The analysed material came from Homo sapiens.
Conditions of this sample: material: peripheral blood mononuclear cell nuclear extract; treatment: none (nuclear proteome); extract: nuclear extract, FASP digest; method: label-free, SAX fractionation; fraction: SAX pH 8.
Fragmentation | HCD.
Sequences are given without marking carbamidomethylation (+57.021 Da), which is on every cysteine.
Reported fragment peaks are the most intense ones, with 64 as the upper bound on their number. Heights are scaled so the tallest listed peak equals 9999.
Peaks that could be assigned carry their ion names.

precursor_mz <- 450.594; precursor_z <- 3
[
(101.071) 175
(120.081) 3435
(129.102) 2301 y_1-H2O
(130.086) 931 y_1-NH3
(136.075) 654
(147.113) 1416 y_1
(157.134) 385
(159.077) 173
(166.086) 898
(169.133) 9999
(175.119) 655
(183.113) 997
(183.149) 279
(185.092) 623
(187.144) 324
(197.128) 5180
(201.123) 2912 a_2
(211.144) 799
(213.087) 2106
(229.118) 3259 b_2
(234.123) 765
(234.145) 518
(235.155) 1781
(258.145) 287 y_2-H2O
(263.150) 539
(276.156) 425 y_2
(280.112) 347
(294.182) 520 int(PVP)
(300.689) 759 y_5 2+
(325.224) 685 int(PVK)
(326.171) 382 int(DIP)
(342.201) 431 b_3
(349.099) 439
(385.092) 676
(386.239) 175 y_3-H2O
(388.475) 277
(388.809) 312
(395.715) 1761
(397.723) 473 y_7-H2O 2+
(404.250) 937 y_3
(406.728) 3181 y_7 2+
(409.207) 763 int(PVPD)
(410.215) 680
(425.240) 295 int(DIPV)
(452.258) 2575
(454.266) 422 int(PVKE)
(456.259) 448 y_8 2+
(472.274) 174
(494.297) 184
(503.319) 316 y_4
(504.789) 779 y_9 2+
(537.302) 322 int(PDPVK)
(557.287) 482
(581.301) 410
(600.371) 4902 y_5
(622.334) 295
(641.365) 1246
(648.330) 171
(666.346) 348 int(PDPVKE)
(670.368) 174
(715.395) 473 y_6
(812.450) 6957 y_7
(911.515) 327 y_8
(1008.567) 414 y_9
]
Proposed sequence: LDIPVPDPVKEK
Probability: 99%
PTMs: none; Chemical formula: C62H104N14O19; Bond coverage: 10 of 11; Source protein: Proteasome activator complex subunit 1 (PSME1, Q06323); Precursor neutral mass: 1348.760 Da